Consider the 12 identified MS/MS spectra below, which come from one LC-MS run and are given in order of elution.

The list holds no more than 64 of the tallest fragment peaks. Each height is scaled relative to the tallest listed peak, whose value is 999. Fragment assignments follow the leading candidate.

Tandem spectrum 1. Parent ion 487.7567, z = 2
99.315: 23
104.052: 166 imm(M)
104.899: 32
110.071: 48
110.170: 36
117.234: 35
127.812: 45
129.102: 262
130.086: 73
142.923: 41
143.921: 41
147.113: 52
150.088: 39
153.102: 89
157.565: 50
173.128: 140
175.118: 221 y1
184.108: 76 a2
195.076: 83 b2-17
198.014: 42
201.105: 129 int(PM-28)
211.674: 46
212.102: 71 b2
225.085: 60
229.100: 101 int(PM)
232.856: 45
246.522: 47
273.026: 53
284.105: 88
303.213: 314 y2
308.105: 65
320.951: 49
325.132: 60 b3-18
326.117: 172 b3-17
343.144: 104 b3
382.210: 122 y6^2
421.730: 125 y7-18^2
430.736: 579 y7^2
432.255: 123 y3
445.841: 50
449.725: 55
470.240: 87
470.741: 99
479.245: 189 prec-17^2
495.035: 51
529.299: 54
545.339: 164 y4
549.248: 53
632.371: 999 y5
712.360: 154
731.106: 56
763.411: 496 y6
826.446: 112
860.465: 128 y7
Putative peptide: NPMSLEKR - 0.99
Calculated mass: 973.5015 Da; Precursor error: -2.7 ppm; Order not fixed by the main ion series: none

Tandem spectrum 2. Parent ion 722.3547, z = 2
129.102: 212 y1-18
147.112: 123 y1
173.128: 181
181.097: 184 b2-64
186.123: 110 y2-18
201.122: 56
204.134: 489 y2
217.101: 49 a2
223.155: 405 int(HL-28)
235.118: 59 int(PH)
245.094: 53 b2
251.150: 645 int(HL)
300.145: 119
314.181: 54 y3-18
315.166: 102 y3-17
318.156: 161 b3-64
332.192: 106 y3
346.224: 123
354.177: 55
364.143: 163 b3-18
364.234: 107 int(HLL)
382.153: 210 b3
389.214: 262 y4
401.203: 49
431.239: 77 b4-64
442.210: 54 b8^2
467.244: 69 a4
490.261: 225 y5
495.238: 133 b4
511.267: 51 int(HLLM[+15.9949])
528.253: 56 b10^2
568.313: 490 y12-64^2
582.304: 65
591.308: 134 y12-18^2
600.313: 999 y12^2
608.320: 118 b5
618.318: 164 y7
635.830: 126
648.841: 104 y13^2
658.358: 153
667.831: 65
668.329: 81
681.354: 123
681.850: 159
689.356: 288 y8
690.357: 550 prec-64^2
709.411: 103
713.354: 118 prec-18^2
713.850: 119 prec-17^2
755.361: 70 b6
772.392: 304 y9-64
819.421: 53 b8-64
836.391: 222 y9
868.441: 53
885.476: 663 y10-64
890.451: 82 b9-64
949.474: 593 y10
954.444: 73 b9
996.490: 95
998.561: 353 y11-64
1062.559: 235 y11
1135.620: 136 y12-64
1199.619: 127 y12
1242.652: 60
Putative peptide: M[+15.9949]PHLLM[+15.9949]AGATGQGK - 0.99
Calculated mass: 1442.7010 Da; Precursor error: -4.3 ppm; Order not fixed by the main ion series: none

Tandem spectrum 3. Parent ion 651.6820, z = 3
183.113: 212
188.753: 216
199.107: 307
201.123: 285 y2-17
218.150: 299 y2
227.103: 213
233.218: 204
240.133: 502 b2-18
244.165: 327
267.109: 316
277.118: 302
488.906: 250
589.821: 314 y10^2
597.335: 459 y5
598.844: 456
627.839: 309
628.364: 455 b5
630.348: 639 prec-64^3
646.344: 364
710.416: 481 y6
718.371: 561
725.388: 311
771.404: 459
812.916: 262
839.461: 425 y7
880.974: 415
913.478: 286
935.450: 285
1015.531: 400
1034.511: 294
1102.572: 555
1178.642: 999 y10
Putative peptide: KELEKM[+15.9949]PEIELHELAK - 0.90
Calculated mass: 1952.0289 Da; Precursor error: -2.4 ppm; Order not fixed by the main ion series: K1-K5, P7-I9, H12-L14, A15-K16

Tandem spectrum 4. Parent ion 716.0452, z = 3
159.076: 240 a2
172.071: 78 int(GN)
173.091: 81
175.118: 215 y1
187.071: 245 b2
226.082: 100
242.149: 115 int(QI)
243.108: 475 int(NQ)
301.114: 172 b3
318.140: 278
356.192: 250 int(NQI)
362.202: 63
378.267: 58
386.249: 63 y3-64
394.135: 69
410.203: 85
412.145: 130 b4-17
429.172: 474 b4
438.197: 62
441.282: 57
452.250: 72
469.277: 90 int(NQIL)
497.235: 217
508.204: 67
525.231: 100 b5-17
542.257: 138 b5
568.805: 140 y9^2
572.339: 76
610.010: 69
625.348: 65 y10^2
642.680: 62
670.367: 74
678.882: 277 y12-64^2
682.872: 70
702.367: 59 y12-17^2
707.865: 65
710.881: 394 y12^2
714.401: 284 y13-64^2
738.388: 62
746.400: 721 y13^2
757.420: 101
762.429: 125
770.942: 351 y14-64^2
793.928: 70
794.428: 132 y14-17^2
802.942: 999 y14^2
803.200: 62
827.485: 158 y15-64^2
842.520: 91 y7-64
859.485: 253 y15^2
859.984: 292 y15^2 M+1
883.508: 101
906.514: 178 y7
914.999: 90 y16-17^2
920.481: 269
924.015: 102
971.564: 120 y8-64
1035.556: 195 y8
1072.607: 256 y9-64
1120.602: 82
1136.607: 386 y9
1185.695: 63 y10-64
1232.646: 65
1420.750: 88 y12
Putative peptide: DANQILAGNITENTKLM[+15.9949]KR - 0.99
Calculated mass: 2145.1212 Da; Precursor error: -3.5 ppm; Order not fixed by the main ion series: D1-A2, G8-N9, N13-K18
Further peaks fit a co-eluting peptide: TGPGSIYANPNTLK (2+, m/z 716.87): 572.339 [y5], 757.420 [y7], 920.481 [y8], 1120.602 [y10]

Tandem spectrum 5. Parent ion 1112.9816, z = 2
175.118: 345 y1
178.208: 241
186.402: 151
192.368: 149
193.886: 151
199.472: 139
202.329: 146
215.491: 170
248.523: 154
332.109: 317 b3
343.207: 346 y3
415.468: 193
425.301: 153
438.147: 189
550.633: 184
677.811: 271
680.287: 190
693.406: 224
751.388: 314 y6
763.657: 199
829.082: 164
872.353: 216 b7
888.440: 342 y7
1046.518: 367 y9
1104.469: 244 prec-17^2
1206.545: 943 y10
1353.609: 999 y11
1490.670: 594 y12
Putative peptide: SEDFQQHFC[+57.0215]GTHFFNPAR - 0.99
Calculated mass: 2223.9545 Da; Precursor error: -2.6 ppm; Order not fixed by the main ion series: S1-D3, F4-Q6, G10-T11, F13-N15, P16-A17

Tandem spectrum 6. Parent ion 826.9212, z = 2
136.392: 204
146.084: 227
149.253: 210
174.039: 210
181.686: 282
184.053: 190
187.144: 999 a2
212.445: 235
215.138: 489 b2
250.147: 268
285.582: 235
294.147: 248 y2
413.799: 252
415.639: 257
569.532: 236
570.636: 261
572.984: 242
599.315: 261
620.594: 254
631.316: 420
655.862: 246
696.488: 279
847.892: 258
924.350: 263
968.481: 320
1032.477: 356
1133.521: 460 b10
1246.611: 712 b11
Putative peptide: TIIM[+15.9949]ATHDYALLM[+15.9949]K - 0.90
Calculated mass: 1651.8314 Da; Precursor error: -2.1 ppm; Order not fixed by the main ion series: T1-I2, I3-A10, M13-K14

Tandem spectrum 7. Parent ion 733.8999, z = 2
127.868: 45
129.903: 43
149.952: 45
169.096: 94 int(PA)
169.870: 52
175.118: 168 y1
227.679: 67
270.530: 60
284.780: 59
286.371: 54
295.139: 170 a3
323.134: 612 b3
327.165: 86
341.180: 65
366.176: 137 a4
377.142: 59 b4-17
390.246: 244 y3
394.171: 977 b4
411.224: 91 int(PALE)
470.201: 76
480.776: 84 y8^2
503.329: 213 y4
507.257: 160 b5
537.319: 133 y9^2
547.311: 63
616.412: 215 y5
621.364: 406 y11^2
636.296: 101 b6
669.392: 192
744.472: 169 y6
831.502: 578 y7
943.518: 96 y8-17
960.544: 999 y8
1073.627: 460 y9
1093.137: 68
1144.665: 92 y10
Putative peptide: [-17.0265]-QNPALESQIISKR - 0.99
Calculated mass: 1465.7889 Da; Precursor error: -2.5 ppm; Order not fixed by the main ion series: Q1-N2, S11-K12

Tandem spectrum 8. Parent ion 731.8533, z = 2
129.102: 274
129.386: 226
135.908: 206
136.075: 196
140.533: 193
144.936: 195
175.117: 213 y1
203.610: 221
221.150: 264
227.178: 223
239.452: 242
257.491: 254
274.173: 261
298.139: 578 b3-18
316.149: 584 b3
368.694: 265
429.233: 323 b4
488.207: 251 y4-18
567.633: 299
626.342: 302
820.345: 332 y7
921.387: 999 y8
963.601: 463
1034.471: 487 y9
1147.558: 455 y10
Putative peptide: DSILITEANSEDR - 0.90
Calculated mass: 1461.6947 Da; Precursor error: -1.8 ppm; Order not fixed by the main ion series: D1-I3, E7-D12

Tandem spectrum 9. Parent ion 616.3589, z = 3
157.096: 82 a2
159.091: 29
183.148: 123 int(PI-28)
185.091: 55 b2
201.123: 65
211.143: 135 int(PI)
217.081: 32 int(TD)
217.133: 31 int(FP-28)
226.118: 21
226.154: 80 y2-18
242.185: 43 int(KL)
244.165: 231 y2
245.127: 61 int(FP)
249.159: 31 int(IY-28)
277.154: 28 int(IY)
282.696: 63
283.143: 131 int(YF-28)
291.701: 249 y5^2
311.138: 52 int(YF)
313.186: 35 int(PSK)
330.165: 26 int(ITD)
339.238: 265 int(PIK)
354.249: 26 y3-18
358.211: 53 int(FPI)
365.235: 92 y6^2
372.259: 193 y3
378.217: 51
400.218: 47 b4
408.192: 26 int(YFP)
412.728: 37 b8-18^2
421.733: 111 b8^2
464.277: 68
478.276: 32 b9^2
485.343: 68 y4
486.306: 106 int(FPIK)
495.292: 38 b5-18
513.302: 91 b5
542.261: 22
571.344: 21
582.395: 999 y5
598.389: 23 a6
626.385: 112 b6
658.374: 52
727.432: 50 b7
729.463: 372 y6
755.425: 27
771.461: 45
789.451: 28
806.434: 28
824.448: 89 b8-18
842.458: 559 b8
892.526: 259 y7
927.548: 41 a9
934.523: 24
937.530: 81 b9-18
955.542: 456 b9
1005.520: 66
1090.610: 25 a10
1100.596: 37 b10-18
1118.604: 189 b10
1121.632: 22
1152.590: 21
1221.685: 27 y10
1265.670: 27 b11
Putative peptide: SPSKLITDIYFPIKPK - 0.98
Calculated mass: 1846.0604 Da; Precursor error: -3.0 ppm; Order not fixed by the main ion series: S1-P2, S3-K4, P15-K16

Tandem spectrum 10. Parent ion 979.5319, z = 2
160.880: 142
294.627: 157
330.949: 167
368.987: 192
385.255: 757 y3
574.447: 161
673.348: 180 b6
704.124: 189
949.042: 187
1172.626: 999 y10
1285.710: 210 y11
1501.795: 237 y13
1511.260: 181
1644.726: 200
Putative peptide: ISQKTDLPVYIAEDPLR - 0.90
Calculated mass: 1957.0520 Da; Precursor error: -1.4 ppm; Order not fixed by the main ion series: I1-K4, T5-D6, P8-D14, P15-R17

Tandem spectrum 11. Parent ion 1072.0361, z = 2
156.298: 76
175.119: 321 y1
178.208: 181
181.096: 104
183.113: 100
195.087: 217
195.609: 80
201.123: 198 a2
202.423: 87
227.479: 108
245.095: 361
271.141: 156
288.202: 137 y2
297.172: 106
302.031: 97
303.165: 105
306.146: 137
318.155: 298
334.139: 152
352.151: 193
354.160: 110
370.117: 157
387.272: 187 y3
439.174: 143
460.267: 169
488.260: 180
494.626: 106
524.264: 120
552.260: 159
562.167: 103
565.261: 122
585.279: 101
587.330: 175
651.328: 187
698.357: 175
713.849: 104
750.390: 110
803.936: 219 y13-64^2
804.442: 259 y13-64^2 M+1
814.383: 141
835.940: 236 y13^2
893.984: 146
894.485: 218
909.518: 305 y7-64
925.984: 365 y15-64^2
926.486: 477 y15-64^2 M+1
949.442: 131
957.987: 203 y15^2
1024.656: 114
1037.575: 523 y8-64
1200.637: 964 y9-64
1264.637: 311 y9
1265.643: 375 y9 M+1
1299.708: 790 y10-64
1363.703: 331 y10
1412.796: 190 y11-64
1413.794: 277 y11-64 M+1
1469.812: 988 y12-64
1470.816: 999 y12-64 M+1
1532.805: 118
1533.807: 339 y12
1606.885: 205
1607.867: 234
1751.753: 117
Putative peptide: EVPM[+15.9949]HGIVYQM[+15.9949]YYLVLR - 0.90
Calculated mass: 2142.0642 Da; Precursor error: -3.1 ppm; Order not fixed by the main ion series: E1-V2, P3-M4, G6-I7, Y9-L14

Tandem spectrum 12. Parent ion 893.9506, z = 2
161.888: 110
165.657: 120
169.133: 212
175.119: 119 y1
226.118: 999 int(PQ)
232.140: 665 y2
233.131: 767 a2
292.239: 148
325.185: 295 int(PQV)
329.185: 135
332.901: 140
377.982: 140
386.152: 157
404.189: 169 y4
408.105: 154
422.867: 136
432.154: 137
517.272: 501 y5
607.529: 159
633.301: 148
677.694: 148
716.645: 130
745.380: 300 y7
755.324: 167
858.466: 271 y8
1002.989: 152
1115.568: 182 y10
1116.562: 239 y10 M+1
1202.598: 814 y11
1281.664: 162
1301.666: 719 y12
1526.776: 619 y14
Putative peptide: M[+15.9949]IPQVSQEIIDLGDGR - 0.99
Calculated mass: 1785.8931 Da; Precursor error: -3.6 ppm; Order not fixed by the main ion series: M1-I2, P3-Q4, Q7-E8, I10-D11, G13-D14

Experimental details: Derived from Flavobacterium johnsoniae UW101. The sample: strain: UW101; extract: SDS-PAGE gel bands, trypsin digest. The peptides result from digestion with trypsin. Note that the instrument was Orbitrap Fusion Lumos.